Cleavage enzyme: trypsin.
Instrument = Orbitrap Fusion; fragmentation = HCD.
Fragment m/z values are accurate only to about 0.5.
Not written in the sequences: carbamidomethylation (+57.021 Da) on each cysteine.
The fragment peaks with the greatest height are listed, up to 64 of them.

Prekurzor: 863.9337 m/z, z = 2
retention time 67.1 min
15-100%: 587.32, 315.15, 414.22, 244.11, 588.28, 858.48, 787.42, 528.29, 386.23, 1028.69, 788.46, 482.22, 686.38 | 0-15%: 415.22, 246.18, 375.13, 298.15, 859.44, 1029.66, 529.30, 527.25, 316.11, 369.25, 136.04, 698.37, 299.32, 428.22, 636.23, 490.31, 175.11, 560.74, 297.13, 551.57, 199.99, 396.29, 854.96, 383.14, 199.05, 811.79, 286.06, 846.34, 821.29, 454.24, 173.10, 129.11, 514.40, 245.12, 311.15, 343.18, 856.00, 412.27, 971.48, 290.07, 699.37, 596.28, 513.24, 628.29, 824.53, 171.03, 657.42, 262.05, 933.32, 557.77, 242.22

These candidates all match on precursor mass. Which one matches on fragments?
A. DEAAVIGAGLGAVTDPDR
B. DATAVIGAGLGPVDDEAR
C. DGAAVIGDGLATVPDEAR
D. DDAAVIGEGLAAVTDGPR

C, namely DGAAVIGDGLATVPDEAR.

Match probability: 99%
Interpreted peaks:
| m/z | ion |
|---|---|
| 175.11 | y1 |
| 246.18 | y2 |
| 375.13 | y3 |
| 490.31 | y4 |
| 587.32 | y5 |
| 686.38 | y6 |
| 787.42 | y7 |
| 858.48 | y8 |
| 971.48 | y9 |
| 1028.69 | y10 |
| 657.42 | y13^2 |
| 173.10 | b2 |
| 244.11 | b3 |
| 315.15 | b4 |
| 414.22 | b5 |
| 527.25 | b6 |
| 699.37 | b8 |
| 297.13 | b4-H2O |
| 298.15 | b4-NH3 |
| 396.29 | b5-H2O |
| 386.23 | a5 |
| 854.96 | precursor-H2O^2 |
| 415.22 | b5 iso1 |
| 588.28 | y5 iso1 |
| 788.46 | y7 iso1 |
| 859.44 | y8 iso1 |
| 1029.66 | y10 iso1 |